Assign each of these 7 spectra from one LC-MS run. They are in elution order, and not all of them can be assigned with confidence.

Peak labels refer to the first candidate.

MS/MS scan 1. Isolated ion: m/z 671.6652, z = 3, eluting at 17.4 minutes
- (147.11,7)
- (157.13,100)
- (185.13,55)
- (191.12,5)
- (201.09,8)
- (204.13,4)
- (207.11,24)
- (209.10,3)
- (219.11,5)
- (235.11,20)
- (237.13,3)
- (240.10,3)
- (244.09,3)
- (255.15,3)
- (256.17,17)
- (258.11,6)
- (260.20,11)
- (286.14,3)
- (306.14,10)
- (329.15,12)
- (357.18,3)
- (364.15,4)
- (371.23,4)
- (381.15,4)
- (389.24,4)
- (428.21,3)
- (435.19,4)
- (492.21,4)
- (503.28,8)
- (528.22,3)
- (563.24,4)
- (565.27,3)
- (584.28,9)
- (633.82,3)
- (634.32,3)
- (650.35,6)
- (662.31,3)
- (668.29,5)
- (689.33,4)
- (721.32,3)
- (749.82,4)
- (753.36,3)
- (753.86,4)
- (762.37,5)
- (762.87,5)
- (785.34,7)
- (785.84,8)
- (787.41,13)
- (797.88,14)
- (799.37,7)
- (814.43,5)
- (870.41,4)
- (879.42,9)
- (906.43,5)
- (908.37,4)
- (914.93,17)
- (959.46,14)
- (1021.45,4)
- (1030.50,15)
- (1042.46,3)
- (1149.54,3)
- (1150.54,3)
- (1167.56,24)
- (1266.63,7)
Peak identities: 147.11 -> y_1 +K, 260.20 -> y_2 +L, 389.24 -> y_3 +E, 503.28 -> y_4 +N, 650.35 -> y_5 +F, 787.41 -> y_6 +H, 959.46 -> y_8 +GN(deam), 1030.50 -> y_9 +A, 1167.56 -> y_10 +H, 584.28 -> y_10^2, 1266.63 -> y_11 +V, 633.82 -> y_11^2, 762.37 -> y_13^2 +EQ, 797.88 -> y_14^2 +A, 879.42 -> y_15^2 +Y, 914.93 -> y_16^2 +A, 185.13 -> b_2 +AI, 256.17 -> b_3 +A, 371.23 -> y_3-H2O, 1149.54 -> y_10-H2O, 689.33 -> y_12-NH3^2, 753.36 -> y_13-H2O^2, 870.41 -> y_15-H2O^2, 906.43 -> y_16-NH3^2, 157.13 -> a_2, 201.09 -> internal AE, 207.11 -> internal AY-CO, 209.10 -> internal HA, 235.11 -> internal AY, 237.13 -> internal VH, 240.10 -> internal EQ-H2O, 244.09 -> internal NE, 258.11 -> internal EQ, 306.14 -> internal AYA, 329.15 -> internal AEQ, 357.18 -> internal EQV, 364.15 -> internal YAE, 381.15 -> internal HAGN(deam), 428.21 -> internal AEQV, 435.19 -> internal AYAE, 492.21 -> internal YAEQ, 528.22 -> internal HFNE, 634.32 -> y_11^2+i, 753.86 -> y_13-H2O^2+i, 762.87 -> y_13^2+i, 1150.54 -> y_10-H2O+i
Rank 1: AIAYAEQVHAGN(deam)HFNELK 98%
PTMs: deamidation on N12
Residues whose order the peaks leave open: A1-I2, E6-Q7, G11-N12

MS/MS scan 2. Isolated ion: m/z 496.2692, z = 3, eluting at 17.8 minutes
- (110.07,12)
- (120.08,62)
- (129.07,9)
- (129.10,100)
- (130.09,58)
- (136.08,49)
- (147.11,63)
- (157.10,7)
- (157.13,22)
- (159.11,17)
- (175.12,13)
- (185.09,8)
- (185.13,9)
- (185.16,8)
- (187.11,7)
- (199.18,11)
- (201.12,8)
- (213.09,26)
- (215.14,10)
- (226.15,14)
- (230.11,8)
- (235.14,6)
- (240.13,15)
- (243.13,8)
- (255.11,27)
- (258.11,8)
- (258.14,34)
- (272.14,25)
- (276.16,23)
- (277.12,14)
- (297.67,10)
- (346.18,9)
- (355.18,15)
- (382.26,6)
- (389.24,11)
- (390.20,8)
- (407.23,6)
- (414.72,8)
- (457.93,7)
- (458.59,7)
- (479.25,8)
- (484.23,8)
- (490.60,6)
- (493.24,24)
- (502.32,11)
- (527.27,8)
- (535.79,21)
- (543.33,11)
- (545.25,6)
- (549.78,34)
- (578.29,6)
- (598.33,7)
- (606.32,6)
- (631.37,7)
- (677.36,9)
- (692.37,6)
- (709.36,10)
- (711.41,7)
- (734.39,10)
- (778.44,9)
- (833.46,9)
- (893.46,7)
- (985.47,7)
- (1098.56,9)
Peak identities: 147.11 -> y_1 +K, 276.16 -> y_2 +E, 389.24 -> y_3 +L, 502.32 -> y_4 +L, 631.37 -> y_5 +E, 985.47 -> b_9, 493.24 -> b_9^2, 1098.56 -> b_10 +L, 549.78 -> b_10^2, 606.32 -> b_11^2 +L, 129.10 -> y_1-H2O, 130.09 -> y_1-NH3, 258.14 -> y_2-H2O, 484.23 -> b_9-H2O^2, 201.12 -> a_2, 490.60 -> precursor-NH3^3
Rank 1: IDSP(ox)EKAVELLEK 30%; EEIQEEVKLLEK 5%
Different peptides fit this precursor.

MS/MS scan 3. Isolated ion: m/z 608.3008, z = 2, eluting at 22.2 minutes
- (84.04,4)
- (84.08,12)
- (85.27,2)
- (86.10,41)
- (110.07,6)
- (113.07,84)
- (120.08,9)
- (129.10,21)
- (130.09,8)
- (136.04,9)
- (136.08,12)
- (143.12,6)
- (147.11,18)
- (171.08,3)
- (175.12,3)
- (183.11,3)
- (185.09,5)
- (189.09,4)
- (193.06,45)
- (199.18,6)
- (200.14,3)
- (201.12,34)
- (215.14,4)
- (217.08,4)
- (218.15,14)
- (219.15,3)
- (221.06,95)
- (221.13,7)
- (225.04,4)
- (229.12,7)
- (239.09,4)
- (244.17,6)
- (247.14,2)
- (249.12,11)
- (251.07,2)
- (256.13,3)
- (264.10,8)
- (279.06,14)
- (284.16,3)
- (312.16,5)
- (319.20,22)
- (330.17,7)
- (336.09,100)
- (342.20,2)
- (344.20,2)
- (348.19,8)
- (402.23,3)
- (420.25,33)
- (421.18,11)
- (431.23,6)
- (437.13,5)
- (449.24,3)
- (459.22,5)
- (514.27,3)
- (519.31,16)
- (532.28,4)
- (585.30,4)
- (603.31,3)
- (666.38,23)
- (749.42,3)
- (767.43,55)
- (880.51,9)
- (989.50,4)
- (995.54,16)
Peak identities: 147.11 -> y_1 +K, 218.15 -> y_2 +A, 319.20 -> y_3 +T, 420.25 -> y_4 +T, 519.31 -> y_5 +V, 666.38 -> y_6 +F, 767.43 -> y_7 +T, 880.51 -> y_8 +I, 995.54 -> y_9 +D, 221.06 -> b_2 +GM(diox), 336.09 -> b_3 +D, 129.10 -> y_1-H2O, 130.09 -> y_1-NH3, 200.14 -> y_2-H2O, 201.12 -> y_2-NH3, 402.23 -> y_4-H2O, 749.42 -> y_7-H2O, 193.06 -> a_2, 215.14 -> internal IT, 219.15 -> internal FV-CO, 221.13 -> internal TF-CO, 229.12 -> internal DI, 247.14 -> internal FV, 249.12 -> internal TF, 251.07 -> internal M(diox)D-CO, 279.06 -> internal M(diox)D, 312.16 -> internal DIT-H2O, 330.17 -> internal DIT, 348.19 -> internal TFV, 449.24 -> internal TFVT, 84.08 -> imm(K-NH3), 86.10 -> imm(L/I), 120.08 -> imm(F)
Rank 1: GM(diox)DITFVTTAK 85%
PTMs: dioxidation on M2
Residues whose order the peaks leave open: G1-M2

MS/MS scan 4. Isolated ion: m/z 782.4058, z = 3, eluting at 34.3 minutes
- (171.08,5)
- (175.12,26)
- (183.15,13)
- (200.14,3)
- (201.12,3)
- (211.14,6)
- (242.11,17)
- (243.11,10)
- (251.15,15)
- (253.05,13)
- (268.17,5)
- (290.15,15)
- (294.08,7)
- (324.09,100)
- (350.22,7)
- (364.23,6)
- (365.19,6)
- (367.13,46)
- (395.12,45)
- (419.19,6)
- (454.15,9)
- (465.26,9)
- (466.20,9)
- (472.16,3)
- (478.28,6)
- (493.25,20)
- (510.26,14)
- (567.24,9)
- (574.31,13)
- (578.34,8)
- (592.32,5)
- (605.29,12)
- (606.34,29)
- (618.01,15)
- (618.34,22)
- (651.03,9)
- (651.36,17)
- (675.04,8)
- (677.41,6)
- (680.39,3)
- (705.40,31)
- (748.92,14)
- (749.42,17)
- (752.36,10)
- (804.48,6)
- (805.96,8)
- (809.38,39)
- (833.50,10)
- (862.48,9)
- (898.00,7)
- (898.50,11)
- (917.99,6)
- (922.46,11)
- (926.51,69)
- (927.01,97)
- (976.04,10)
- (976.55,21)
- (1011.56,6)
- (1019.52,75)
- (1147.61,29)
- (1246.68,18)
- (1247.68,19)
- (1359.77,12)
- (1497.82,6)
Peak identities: 175.12 -> y_1 +R, 290.15 -> y_2 +D, 419.19 -> y_3 +E, 605.29 -> y_5 +SV, 752.36 -> y_6 +F, 809.38 -> y_7 +G, 922.46 -> y_8 +L, 1019.52 -> y_9 +P, 510.26 -> y_9^2, 1147.61 -> y_10 +K, 574.31 -> y_10^2, 1246.68 -> y_11 +V, 1359.77 -> y_12 +L, 680.39 -> y_12^2, 748.92 -> y_13^2 +H, 862.48 -> y_15^2 +NL, 898.00 -> y_16^2 +A, 926.51 -> y_17^2 +G, 976.04 -> y_18^2 +V, 1011.56 -> y_19^2 +A, 253.05 -> b_2 +TC(triox), 324.09 -> b_3 +A, 395.12 -> b_4 +A, 917.99 -> y_17-NH3^2, 367.13 -> a_4, 183.15 -> internal PL-CO, 211.14 -> internal PL, 243.11 -> internal GAN, 251.15 -> internal LH, 268.17 -> internal PLG, 294.08 -> internal C(triox)AA, 350.22 -> internal HLV, 364.23 -> internal LHL, 365.19 -> internal NLH, 478.28 -> internal NLHL, 749.42 -> y_13^2+i, 898.50 -> y_16^2+i, 927.01 -> y_17^2+i, 976.55 -> y_18^2+i, 1247.68 -> y_11+i
Rank 1: TC(triox)AAVGANLHLVKPLGFSVEDR 90%
PTMs: trioxidation on C2
Residues whose order the peaks leave open: T1-C2, N8-L9, S18-V19

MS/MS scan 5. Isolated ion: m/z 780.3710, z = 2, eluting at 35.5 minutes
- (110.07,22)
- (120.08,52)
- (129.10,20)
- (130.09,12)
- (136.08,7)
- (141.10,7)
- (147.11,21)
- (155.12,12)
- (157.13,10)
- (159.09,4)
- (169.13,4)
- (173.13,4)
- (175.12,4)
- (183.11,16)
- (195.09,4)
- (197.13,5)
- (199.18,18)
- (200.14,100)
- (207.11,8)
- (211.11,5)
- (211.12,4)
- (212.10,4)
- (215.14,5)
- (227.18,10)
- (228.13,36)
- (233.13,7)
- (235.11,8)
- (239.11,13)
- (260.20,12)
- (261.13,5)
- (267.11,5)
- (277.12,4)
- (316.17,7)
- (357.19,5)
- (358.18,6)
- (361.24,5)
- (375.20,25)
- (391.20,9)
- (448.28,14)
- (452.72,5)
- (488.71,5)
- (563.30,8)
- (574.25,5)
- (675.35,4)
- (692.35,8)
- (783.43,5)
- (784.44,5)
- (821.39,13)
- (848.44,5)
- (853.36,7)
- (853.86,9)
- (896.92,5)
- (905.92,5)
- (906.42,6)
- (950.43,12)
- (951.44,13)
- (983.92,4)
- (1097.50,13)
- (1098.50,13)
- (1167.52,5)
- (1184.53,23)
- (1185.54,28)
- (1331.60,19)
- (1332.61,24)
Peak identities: 147.11 -> y_1 +K, 260.20 -> y_2 +I, 361.24 -> y_3 +T, 448.28 -> y_4 +S, 563.30 -> y_5 +D, 692.35 -> y_6 +E, 821.39 -> y_7 +E, 950.43 -> y_8 +E, 1097.50 -> y_9 +F, 1184.53 -> y_10 +S, 1331.60 -> y_11 +F, 228.13 -> b_2 +NL, 375.20 -> b_3 +F, 129.10 -> y_1-H2O, 130.09 -> y_1-NH3, 211.11 -> b_2-NH3, 357.19 -> b_3-H2O, 358.18 -> b_3-NH3, 200.14 -> a_2, 197.13 -> internal TI-H2O, 207.11 -> internal FS-CO, 215.14 -> internal TI, 235.11 -> internal FS, 277.12 -> internal FE, 120.08 -> imm(F), 951.44 -> y_8+i, 1098.50 -> y_9+i, 1185.54 -> y_10+i, 1332.61 -> y_11+i
Rank 1: NLFSFEEEDSTIK with an M+1 precursor 99%
PTMs: none
Residues whose order the peaks leave open: N1-L2

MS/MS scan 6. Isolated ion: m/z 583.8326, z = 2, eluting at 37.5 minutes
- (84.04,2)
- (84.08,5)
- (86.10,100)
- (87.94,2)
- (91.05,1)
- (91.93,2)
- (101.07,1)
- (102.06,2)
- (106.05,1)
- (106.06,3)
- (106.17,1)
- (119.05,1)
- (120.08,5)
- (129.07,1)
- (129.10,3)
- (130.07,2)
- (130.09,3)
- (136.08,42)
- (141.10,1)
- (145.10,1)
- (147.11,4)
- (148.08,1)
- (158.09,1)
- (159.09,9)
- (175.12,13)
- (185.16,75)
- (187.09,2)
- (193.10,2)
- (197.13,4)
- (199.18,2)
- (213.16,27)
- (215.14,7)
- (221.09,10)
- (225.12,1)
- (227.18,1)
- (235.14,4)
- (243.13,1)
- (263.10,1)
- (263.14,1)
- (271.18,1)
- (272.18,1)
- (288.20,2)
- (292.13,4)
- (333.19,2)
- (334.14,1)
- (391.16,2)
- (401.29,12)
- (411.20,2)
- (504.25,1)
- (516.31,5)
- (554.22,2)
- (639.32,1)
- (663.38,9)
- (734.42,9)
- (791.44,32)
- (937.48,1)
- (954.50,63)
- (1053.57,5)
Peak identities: none made
Rank 1: unidentified

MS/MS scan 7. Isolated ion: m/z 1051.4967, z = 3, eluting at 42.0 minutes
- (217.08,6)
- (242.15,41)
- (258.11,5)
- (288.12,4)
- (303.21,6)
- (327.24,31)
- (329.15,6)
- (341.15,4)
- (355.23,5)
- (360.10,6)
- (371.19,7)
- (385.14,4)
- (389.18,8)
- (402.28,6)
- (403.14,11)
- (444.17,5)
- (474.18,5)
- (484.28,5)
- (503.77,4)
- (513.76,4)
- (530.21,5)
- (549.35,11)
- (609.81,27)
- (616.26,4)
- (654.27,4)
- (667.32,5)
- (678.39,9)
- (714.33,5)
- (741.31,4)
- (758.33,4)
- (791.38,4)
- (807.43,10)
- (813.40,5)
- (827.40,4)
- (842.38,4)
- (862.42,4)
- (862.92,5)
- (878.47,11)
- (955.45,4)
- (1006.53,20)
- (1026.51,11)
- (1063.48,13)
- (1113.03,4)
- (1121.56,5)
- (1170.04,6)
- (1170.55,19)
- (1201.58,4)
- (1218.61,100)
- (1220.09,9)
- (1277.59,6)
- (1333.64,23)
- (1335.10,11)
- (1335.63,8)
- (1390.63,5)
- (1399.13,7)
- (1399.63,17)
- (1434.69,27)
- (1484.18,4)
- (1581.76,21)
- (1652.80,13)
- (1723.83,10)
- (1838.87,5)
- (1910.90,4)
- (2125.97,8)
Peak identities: 303.21 -> y_2 +KR, 402.28 -> y_3 +V, 549.35 -> y_4 +F, 678.39 -> y_5 +E, 807.43 -> y_6 +E, 878.47 -> y_7 +A, 1006.53 -> y_8 +Q, 503.77 -> y_8^2, 1121.56 -> y_9 +D, 1218.61 -> y_10 +P, 609.81 -> y_10^2, 1333.64 -> y_11 +D, 667.32 -> y_11^2, 1434.69 -> y_12 +T, 1581.76 -> y_13 +F, 791.38 -> y_13^2, 1652.80 -> y_14 +A, 1723.83 -> y_15 +A, 862.42 -> y_15^2, 1838.87 -> y_16 +D, 955.45 -> y_17^2 +A, 2125.97 -> y_19 +SE, 1063.48 -> y_19^2, 1113.03 -> y_20^2 +V, 1170.04 -> y_21^2 +N, 1399.13 -> y_25^2, 1484.18 -> y_27^2 +GI, 242.15 -> b_3 +LAG, 355.23 -> b_4 +I, 484.28 -> b_5 +E, 714.33 -> b_7 +DD, 813.40 -> b_8 +V, 1026.51 -> b_10 +NV, 1201.58 -> y_10-NH3, 327.24 -> a_4, 217.08 -> internal SE, 258.11 -> internal ADA, 288.12 -> internal SEA, 329.15 -> internal DVN, 341.15 -> internal PDQ, 360.10 -> internal EDD, 371.19 -> internal AGIE, 403.14 -> internal SEAD, 444.17 -> internal DDVN, 862.92 -> y_15^2+i, 1170.55 -> y_21^2+i, 1399.63 -> y_25^2+i
Rank 1: LAGIEDDVNVSEADAAFTDPDQAEEFVKR with an M+1 precursor 90%
PTMs: none
Residues whose order the peaks leave open: L1-A2, S11-E12, K28-R29

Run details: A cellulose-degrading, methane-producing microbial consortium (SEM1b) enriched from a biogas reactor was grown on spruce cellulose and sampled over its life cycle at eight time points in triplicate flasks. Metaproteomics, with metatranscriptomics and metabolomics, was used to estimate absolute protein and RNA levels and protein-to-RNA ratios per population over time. Sample conditions: organism: SEM1b microbial consortium (Ruminiclostridium thermocellum, Coprothermobacter proteolyticus, Methanothermobacter thermautotrophicus and others); material: cells from culture; medium: spruce cellulose medium; time: 13 h. Digestion of the proteins employed trypsin. Measured on Q Exactive (HCD).